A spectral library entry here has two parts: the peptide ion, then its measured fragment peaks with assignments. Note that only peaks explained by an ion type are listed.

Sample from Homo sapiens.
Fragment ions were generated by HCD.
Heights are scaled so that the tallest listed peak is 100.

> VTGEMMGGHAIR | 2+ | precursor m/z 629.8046
102.0556 35 imm. E
104.0531 9 imm. M
110.0716 38 imm. H
112.0876 17 imm. R-NH3
131.0815 4 internal TG-CO
141.0656 5 internal TG-H2O
158.0932 8 y1-NH3
159.0765 21 internal TG
173.1289 63 a2
175.1195 88 y1
183.1132 10 b2-H2O
187.0717 22 internal GE
201.1237 46 b2
240.1335 25 b3-H2O
258.1448 21 b3
288.1208 36 internal TGE
288.2012 8 y2
318.1128 6 internal GEM
359.1907 7 a4
359.2370 6 y3
371.1930 6 y7²⁺
387.1857 8 b4
419.1584 7 internal TGEM
496.2980 5 y4
529.7499 6 y10²⁺
553.3217 7 y5
571.2734 6 y11-H2O²⁺
580.2722 18 y11²⁺
610.3422 94 y6
741.3838 80 y7
872.4267 64 y8
1001.4542 15 y9
1058.4874 100 y10
1159.5337 28 y11
Conf.: 0.99

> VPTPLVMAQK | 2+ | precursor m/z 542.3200
129.1023 17 y1-H2O
130.0864 5 y1-NH3
147.1128 12 y1
169.1335 16 a2
171.1128 25 internal PT-CO
181.0968 5 internal PT-H2O
183.1491 11 internal PL-CO
197.1284 25 b2
199.1077 40 internal PT
211.1438 14 internal PL
257.1604 2 y2-H2O
258.1447 5 y2-NH3
275.1697 4 y2
296.1599 3 internal PTP
298.1761 12 b3
310.2121 9 internal PLV
346.2085 9 y3
393.7306 46 y7²⁺
411.2587 2 internal TPLV
435.2505 19 y8-H2O²⁺
441.2514 3 internal PLVM
444.2495 17 y8²⁺
477.2493 16 y4
492.7813 16 y9²⁺
508.3114 2 b5
512.2933 4 internal PLVMA
576.3165 22 y5
640.3493 5 internal PLVMAQ
689.4013 14 y6
786.4534 100 y7
887.5015 28 y8
984.5523 11 y9
Conf.: 0.90

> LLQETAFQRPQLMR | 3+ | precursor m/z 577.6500
120.0813 30 imm. F
175.1194 21 y1
199.1809 59 a2
227.1757 30 b2
355.2352 8 b3
464.7620 8 y7²⁺
538.2992 16 y8²⁺
573.8145 16 y9²⁺
615.8276 2 y10-NH3²⁺
624.3398 28 y10²⁺
624.8356 34 y10²⁺ iso1
644.3557 12 y5
680.3503 4 y11-NH3²⁺
688.8611 41 y11²⁺
689.3577 51 y11²⁺ iso1
743.8839 7 y12-H2O²⁺
744.3784 29 y12-NH3²⁺
744.8765 33 y12-NH3²⁺ iso1
752.8893 86 y12²⁺
753.3864 100 y12²⁺ iso1
809.4397 15 y13²⁺
Conf.: 0.99